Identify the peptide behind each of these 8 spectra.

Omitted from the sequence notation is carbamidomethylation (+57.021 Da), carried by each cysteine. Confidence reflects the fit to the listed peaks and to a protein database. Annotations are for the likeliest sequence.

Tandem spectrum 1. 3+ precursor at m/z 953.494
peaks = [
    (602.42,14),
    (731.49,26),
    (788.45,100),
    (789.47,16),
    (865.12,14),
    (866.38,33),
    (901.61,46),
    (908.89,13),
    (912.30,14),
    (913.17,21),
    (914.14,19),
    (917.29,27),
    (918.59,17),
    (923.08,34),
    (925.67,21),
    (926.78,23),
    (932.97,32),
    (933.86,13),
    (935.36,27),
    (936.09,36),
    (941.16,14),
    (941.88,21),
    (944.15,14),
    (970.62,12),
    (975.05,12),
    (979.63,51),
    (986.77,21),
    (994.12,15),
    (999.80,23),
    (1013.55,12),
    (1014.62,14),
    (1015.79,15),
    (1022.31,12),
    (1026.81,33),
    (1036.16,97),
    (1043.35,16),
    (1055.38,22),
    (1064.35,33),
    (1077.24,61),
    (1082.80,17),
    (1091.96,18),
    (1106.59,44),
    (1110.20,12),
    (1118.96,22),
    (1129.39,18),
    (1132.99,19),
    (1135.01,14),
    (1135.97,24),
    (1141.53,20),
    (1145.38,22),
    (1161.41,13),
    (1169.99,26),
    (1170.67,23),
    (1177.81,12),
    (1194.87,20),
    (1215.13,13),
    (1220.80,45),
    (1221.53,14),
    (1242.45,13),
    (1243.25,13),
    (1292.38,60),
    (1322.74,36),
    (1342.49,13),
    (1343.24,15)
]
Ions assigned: y5 602.42, y6 731.49, y7 788.45, y8 901.61, y9 1014.62, y19++ 1077.24, y22++ 1220.80, y24++ 1322.74, b16++ 866.38, b17++ 923.08, b18++ 979.63, b19++ 1036.16, b20++ 1064.35, b21++ 1129.39, b24++ 1292.38, y7 iso1 789.47
Candidate: DVGFTGEPEEVIHYASLLLGENLVTR
How sure: confident, 99%
Not ruled out: nothing close
Molecular formula: C128H200N32O42; Backbone bonds with an ion: 10 of 25; Order not shown by the fragments: D1-V2, G3-F4, T5-E7, P8-S16, N22-V24, T25-R26

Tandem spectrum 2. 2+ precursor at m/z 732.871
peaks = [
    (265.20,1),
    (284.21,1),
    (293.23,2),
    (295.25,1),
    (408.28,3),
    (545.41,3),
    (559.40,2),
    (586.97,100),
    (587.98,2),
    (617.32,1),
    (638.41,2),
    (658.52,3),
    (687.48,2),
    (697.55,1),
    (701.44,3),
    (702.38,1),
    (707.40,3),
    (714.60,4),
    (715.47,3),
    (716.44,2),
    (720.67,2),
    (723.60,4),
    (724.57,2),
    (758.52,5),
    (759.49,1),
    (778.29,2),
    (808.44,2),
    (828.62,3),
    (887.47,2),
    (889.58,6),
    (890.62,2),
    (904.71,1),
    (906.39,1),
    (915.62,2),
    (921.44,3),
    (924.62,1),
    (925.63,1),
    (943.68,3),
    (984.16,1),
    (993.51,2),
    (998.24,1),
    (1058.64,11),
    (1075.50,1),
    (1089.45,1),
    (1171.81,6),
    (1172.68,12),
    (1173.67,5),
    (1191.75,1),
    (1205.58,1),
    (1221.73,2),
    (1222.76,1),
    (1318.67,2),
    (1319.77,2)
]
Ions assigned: y6 758.52, y7 889.58, y9 1172.68, y9++ 586.97, b2 293.23, b5 707.40, b9 1205.58, b10 1318.67, y8-NH3 1058.64, y6 iso1 759.49, y7 iso1 890.62, y9 iso1 1173.67, b10 iso1 1319.77
Candidate: YEPWMAQWILK
How sure: confident, 99%
Not ruled out: nothing close
Molecular formula: C72H101N15O16S; Backbone bonds with an ion: 5 of 10; Order not shown by the fragments: Y1-E2, P3-W4, A6-I9

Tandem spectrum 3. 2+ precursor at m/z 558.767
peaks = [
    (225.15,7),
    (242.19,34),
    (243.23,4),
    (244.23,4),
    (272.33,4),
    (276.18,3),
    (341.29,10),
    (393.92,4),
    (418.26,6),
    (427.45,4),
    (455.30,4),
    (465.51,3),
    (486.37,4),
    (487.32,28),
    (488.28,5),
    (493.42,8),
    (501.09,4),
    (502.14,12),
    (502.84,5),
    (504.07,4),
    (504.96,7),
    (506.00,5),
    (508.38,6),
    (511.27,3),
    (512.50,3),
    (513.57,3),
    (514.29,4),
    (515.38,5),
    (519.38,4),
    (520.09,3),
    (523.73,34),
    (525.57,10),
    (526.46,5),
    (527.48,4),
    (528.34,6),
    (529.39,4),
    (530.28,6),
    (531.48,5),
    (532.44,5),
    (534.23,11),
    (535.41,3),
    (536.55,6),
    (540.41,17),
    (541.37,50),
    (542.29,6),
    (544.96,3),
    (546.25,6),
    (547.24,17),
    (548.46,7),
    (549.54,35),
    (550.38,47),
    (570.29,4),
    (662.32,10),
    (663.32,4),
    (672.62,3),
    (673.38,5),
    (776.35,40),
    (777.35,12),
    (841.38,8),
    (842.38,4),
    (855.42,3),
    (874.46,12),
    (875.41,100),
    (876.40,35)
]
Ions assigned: y3 418.26, y4 547.24, y5 662.32, y6 776.35, y7 875.41, y8++ 502.14, b2 242.19, b3 341.29, b4 455.30, b5 570.29, y4-NH3 530.28, y8-H2O++ 493.42, b2-NH3 225.15, p-H2O++ 549.54, y5 iso1 663.32, y6 iso1 777.35, y7 iso1 876.40
Candidate: LQVNDENER
How sure: confident, 99%
Not ruled out: nothing close
Molecular formula: C44H73N15O19; Backbone bonds with an ion: 6 of 8; Order not shown by the fragments: N7-R9

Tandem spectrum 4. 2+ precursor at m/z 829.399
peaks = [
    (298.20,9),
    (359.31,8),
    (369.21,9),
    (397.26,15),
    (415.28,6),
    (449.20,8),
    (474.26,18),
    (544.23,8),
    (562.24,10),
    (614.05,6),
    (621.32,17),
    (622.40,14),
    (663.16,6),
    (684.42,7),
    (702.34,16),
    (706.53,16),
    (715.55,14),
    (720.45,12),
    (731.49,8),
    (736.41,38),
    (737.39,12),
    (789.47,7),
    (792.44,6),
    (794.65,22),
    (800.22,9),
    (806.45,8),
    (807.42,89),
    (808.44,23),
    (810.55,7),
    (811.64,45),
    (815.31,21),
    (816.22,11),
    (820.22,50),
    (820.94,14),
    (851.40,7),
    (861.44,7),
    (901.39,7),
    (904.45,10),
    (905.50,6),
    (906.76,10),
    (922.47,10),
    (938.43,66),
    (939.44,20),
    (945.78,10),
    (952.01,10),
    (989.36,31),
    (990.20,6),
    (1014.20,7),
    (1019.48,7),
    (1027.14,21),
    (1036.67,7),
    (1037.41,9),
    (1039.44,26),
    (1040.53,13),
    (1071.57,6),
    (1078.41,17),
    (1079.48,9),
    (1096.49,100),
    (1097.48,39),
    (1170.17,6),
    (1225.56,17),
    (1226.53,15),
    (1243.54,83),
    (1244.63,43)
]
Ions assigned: y3 359.31, y4 474.26, y5 621.32, y6 736.41, y7 807.42, y8 938.43, y9 1039.44, y10 1096.49, y11 1243.54, y13++ 715.55, b4 415.28, b5 562.24, b7 720.45, b8 851.40, b9 922.47, b10 1037.41, y7-H2O 789.47, y11-H2O 1225.56, b3-H2O 298.20, b4-H2O 397.26, b5-H2O 544.23, b7-H2O 702.34, b9-H2O 904.45, b10-H2O 1019.48, p-H2O++ 820.22, y6 iso1 737.39, y7 iso1 808.44, b9-H2O iso1 905.50, y8 iso1 939.44, y9 iso1 1040.53, y10 iso1 1097.48, y11 iso1 1244.63
Candidate: IDSVFGTMADFDALR
How sure: confident, 99%
Not ruled out: nothing close
Molecular formula: C73H112N18O24S; Backbone bonds with an ion: 10 of 14; Order not shown by the fragments: I1-D2, S3-V4, A13-R15

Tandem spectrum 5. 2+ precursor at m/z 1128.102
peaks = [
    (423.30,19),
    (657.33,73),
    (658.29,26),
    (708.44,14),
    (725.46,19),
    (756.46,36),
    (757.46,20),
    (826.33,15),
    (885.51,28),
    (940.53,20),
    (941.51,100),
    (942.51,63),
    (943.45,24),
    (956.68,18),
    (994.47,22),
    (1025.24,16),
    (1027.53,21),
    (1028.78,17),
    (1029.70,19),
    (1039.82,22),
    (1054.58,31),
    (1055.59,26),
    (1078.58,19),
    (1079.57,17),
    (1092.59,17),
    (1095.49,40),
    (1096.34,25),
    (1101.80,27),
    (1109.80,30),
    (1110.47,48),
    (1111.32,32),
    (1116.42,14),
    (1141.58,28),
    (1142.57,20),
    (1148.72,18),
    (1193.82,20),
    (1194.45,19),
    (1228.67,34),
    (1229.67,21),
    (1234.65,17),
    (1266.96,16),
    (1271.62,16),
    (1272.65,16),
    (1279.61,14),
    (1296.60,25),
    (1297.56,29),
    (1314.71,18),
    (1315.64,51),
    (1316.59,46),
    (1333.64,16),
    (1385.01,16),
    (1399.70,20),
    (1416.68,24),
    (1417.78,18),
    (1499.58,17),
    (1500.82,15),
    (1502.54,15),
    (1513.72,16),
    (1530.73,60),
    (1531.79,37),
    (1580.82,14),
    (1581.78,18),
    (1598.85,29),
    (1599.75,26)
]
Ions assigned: y3 423.30, y5 657.33, y6 756.46, y8 941.51, y9 1054.58, y10 1141.58, y11 1228.67, y12 1315.64, y13 1416.68, y14 1530.73, y20++ 1078.58, b7 725.46, b9 940.53, b10 1027.53, b13 1314.71, b16 1598.85, y13-NH3 1399.70, y14-NH3 1513.72, b7-NH3 708.44, b13-H2O 1296.60, b16-H2O 1580.82, b16-NH3 1581.78, y5 iso1 658.29, y6 iso1 757.46, y8 iso1 942.51, y9 iso1 1055.59, y10 iso1 1142.57, y11 iso1 1229.67, y12 iso1 1316.59, y13 iso1 1417.78, y14 iso1 1531.79, b16 iso1 1599.75
Candidate: VVALDNINTSSSIGQVSFYIK
How sure: confident, 99%
Not ruled out: nothing close
Molecular formula: C101H163N25O33; Backbone bonds with an ion: 11 of 20; Order not shown by the fragments: V2-I7, G14-Q15, S17-F18, Y19-K21

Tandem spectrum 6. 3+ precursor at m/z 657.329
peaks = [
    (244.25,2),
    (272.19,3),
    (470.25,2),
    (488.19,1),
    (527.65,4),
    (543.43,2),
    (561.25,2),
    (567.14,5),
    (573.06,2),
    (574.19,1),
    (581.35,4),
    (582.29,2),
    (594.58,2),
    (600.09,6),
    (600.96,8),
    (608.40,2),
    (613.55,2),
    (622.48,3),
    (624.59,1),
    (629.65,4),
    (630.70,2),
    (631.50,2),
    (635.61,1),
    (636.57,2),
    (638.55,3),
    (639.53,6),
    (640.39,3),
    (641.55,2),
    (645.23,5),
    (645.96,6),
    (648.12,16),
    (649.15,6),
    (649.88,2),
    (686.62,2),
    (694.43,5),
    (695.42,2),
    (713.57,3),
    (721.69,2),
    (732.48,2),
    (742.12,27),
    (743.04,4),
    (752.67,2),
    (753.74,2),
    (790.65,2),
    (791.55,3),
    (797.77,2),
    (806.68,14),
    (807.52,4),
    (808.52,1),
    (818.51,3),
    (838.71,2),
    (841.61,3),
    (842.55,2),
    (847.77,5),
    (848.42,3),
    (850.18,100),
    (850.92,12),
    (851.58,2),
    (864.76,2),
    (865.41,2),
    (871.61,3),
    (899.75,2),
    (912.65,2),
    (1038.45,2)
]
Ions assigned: y11++ 713.57, y12++ 742.12, y13++ 806.68, y14++ 850.18, b3 272.19
Candidate: DGVSEGQFQQVLQHELR
How sure: probable, 90%
Not ruled out: nothing close
Molecular formula: C84H132N26O29; Backbone bonds with an ion: 4 of 16; Order not shown by the fragments: D1-V3, Q7-R17

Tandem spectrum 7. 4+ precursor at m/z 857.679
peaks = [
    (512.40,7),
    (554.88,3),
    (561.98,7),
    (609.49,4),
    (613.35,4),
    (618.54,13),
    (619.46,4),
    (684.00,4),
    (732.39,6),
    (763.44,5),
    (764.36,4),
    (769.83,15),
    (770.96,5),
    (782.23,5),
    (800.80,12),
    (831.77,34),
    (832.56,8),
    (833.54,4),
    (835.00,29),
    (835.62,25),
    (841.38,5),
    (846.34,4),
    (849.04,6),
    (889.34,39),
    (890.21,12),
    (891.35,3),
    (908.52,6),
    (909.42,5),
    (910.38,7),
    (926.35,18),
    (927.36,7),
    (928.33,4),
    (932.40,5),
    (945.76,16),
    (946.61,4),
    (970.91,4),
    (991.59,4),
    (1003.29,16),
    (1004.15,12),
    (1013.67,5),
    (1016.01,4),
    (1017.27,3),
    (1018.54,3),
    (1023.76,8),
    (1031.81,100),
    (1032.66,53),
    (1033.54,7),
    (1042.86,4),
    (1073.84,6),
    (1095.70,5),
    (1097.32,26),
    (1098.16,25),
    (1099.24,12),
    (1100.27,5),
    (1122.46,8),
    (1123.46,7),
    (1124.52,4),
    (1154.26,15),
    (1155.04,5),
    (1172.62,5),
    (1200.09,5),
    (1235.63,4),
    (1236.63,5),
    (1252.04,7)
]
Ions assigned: y15++ 831.77, y17++ 945.76, y18++ 1003.29, y19++ 1031.81, y20++ 1097.32, y23+++ 835.00, b7 763.44, b8 926.35, b10 1122.46, b11 1235.63, b11++ 618.54, y21+++ or b14++ 769.83, y16++ or y24+++ 889.34, y9 or b19-H2O++ 1023.76, b8 iso1 927.36, b10 iso1 1123.46
Candidate: QYSPSEAYPVLMGDIDPSLNLNAHIIHAFSK
How sure: probable, 90%
Not ruled out: nothing close
Molecular formula: C155H235N39O47S; Backbone bonds with an ion: 8 of 30; Order not shown by the fragments: Q1-A7, P9-V10, I15-D16, P17-K31

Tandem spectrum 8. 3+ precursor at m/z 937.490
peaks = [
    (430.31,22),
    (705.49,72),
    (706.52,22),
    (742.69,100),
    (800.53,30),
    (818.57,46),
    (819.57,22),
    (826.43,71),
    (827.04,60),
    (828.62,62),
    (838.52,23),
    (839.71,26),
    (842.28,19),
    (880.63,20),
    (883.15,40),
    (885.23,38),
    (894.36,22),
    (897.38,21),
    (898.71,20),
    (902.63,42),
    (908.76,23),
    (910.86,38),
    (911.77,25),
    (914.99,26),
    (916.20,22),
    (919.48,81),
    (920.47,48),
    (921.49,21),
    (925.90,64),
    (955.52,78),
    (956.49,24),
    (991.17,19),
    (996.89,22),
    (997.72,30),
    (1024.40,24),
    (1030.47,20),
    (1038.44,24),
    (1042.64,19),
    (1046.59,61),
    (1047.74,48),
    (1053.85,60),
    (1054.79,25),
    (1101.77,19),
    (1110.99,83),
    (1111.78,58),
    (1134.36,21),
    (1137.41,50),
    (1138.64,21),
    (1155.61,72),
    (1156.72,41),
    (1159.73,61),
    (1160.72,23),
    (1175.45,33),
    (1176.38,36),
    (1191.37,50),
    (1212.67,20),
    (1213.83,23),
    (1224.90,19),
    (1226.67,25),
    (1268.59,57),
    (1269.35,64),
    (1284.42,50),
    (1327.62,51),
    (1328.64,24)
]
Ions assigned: y3 430.31, y5 705.49, y6 818.57, y8 1046.59, y9 1159.73, y12++ 742.69, y14++ 828.62, y15++ 885.23, b9 842.28, b10 955.52, b11 1042.64, b12 1155.61, b13 1212.67, b14 1327.62, b17++ 826.43, b18++ 883.15, b21++ 1053.85, b23++ 1191.37, b24++ 1284.42, y5 iso1 706.52, y6 iso1 819.57, b10 iso1 956.49, y8 iso1 1047.74, b12 iso1 1156.72, y9 iso1 1160.72, b14 iso1 1328.64
Candidate: LGDSPVSDAISIGDPNIIDIIFQWPK
How sure: probable, 90%
Not ruled out: nothing close
Molecular formula: C129H200N30O40; Backbone bonds with an ion: 12 of 25; Order not shown by the fragments: L1-A9, P15-I17, D19-I20, F22-Q23, P25-K26

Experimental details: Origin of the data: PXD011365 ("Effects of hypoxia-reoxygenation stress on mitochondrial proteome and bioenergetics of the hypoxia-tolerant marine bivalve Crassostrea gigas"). The sample is from Magallana gigas. For digestion, trypsin was used. Fragment m/z values are accurate only to about 0.5.